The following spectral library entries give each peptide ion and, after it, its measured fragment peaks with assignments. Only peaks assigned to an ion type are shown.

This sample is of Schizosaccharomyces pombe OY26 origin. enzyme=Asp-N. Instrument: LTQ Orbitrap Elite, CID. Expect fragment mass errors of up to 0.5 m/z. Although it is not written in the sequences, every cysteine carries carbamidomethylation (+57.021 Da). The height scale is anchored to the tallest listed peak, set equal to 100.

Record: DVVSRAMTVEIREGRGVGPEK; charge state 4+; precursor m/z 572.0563
215.13 2 b2+
400.25 21 y8++ or y11+++
599.28 4 y11++
638.69 13 b18+++
658.42 24 y18+++
691.46 100 y19+++
704.68 16 y13-H2O++
743.99 11 b13++
1088.46 3 b10+
1089.51 2 b10+ 13C
Chance of being right: 99%